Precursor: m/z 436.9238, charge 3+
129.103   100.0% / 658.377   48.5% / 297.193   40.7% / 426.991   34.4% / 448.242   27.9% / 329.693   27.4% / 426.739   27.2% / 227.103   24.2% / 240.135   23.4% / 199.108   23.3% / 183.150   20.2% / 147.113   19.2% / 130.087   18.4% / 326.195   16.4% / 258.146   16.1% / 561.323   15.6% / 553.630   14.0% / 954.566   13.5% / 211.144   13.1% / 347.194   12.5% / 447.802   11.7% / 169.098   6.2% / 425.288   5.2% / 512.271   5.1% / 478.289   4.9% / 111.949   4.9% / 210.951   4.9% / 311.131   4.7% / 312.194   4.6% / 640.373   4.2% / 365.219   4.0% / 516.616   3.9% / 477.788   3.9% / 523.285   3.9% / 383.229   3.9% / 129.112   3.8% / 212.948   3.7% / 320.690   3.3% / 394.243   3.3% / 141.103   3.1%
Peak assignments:
mz,ion
147.11,y1
347.19,y3
448.24,y4
561.32,y5
658.38,y6
329.69,y6²⁺
954.57,y9
477.79,y9²⁺
227.10,b2
523.29,b5
326.20,b6²⁺
129.10,y1-H2O
130.09,y1-NH3
258.15,y2-H2O
640.37,y6-H2O
320.69,y6-H2O²⁺
169.10,b3-H2O²⁺
199.11,a2
183.15,int(PL-CO)
211.14,int(PL)
297.19,int(KPA)
312.19,int(PLT)
383.23,int(PLTA)
394.24,int(PAKP)
425.29,int(KPAK)
512.27,int(PLTAE)
Hits:
#1 PEKPAKPLTAEK (99%)
PTMs: none
Monoisotopic mass: 1307.7449 Da
Mass error: +3.6 ppm
Matched intensity: 76%
From protein: Stromal membrane-associated protein 1 (SMAP1, Q8IYB5)
Protein positions: 181-192
Protein's organism: Homo sapiens
Residues the ladder does not order: P1-E2, P4-A5, A10-E11

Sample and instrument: The sample analysed here came from Homo sapiens. Fragmentation | HCD.